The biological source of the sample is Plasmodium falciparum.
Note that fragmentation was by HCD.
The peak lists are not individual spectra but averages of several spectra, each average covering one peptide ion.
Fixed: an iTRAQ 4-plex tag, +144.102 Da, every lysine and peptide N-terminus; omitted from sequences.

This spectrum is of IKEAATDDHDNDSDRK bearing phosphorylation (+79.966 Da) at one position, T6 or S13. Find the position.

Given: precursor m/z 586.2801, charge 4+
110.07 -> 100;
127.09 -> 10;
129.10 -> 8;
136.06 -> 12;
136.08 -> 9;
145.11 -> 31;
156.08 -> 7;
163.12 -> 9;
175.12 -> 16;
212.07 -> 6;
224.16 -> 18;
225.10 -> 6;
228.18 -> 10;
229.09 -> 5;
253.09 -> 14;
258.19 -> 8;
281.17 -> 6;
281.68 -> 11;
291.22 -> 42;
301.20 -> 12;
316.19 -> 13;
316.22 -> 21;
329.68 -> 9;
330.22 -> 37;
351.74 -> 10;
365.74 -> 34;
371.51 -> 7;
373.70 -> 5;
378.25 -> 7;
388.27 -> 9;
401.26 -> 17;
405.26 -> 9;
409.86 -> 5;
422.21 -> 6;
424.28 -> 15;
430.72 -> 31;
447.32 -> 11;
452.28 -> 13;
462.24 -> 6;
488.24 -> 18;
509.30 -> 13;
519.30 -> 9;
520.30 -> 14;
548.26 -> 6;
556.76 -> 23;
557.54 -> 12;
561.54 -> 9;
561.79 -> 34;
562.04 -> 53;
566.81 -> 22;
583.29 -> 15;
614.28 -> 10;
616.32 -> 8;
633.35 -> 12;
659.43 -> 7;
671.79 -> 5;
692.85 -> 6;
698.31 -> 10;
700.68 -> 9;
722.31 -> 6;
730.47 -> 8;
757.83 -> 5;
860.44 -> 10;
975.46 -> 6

On the basis of b10+++ at 462.24, b7++ at 509.30 and b8++ at 566.81, the site that fits is S13, not T6. With the modification at S13, the peptide reads IKEAATDDHDNDS(ph)DRK.

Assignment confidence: 99%
Ions assigned: immonium H (110.07) | tag ion (145.11) | y2++ (224.16) | DH-CO internal (225.10) | DH internal (253.09) | b1 (258.19) | y3++ (281.68) | y1 (291.22) | y4-H3PO4++ (316.19) | b3++ (330.22) | b4++ (365.74) | y5-H3PO4++ (373.70) | b5++ (401.26) | y6-H3PO4++ (430.72) | y2 (447.32) | b10+++ (462.24) | y7-H3PO4++ (488.24) | b7++ (509.30) | y8-H3PO4++ (556.76) | precursor-H3PO4++++ (561.79) | precursor-H3PO4++++ iso1 (562.04) | b8++ (566.81) | y9-H3PO4++ (614.28) | b3 (659.43) | y10-H3PO4++ (671.79) | b10++ (692.85) | y11-H3PO4++ (722.31) | b4 (730.47) | y12-H3PO4++ (757.83) | y6-H3PO4 (860.44) | y7-H3PO4 (975.46)